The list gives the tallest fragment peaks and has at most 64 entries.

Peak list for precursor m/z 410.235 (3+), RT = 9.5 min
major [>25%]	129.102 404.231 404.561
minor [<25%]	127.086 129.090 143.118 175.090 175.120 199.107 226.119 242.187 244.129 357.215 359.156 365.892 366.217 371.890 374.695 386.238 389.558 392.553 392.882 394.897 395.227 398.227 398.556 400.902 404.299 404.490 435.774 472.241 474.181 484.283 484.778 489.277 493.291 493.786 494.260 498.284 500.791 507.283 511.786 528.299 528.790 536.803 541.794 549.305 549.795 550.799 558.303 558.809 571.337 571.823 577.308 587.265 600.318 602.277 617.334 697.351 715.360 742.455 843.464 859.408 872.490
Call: KIKSRGSGHMK
Assignment confidence: 90%
Formula: C51H93N19O14S
Share of listed intensity explained: 52%
Cleavages seen: 5 of 10
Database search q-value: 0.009
Taxon: Akkermansia muciniphila
Order taken from the database: S4-S7, G8-M10
Fragment assignments:
m/z 404.561: p-NH3+++
m/z 129.102: y1-H2O
m/z 404.231: p-H2O+++
m/z 550.799: y10++
m/z 541.794: b10++
m/z 494.260: y9++
m/z 859.408: y8
m/z 242.187: b2
m/z 472.241: y4

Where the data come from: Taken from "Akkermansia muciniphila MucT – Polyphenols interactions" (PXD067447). Taxon: Akkermansia muciniphila ATCC BAA-835. Sample details: strain: MucT (ATCC BAA-835); material: cells; medium: basal medium; treatment: vehicle control; time: 12 h. Protein cleavage by trypsin. These are HCD spectra acquired on Orbitrap Exploris 480.